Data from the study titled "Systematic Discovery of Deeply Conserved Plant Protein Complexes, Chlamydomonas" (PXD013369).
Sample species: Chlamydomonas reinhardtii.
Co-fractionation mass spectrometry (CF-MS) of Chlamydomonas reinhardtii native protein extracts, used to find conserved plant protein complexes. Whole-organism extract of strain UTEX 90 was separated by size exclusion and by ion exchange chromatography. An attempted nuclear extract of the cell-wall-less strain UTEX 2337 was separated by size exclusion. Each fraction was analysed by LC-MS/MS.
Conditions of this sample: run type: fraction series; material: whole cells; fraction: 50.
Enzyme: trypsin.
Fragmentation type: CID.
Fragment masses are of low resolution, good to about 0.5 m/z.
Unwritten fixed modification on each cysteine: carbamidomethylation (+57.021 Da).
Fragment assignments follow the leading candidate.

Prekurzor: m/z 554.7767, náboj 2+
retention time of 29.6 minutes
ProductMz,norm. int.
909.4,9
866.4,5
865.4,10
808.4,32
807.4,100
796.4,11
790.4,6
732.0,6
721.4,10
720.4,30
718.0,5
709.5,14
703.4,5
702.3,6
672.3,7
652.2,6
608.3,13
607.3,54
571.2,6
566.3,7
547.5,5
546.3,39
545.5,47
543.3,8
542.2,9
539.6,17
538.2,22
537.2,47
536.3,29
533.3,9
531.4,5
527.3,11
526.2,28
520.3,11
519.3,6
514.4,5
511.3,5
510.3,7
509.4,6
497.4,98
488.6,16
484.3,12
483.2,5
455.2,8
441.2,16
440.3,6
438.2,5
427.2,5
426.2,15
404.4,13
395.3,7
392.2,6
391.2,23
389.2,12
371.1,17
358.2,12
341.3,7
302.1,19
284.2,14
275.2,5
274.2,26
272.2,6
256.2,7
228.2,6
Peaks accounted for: y2 +KK at 275.2, y4 +MN at 520.3, y5 +S at 607.3, y6 +I at 720.4, y7 +S at 807.4, y7(2+) at 404.4, y8(2+) +W at 497.4, b2 +DW at 302.1, y7-17 at 790.4, b2-18 at 284.2, b3-18 at 371.1, b4-18 at 484.3, b5-18 at 571.2, b6-18 at 702.3, a2 at 274.2, b3 or y3 at 389.2, precursor-18(2+) at 545.5, y5 M+1 at 608.3, y6 M+1 at 721.4, y7 M+1 at 808.4
Peptide: DWSISMNKK (0.99)
Elemental formula: C48H77N13O15S | Precursor mass error: +0.5 ppm | Bonds covered: 6 of 8 | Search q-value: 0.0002 | From protein: Large ribosomal subunit protein uL4c (CHLRE_11g479500v5, Q84U22) | Residues: 122-130 | Taxon: Chlamydomonas reinhardtii | Observed mass: 1107.539 Da | Order not fixed by the main ion series: M6-N7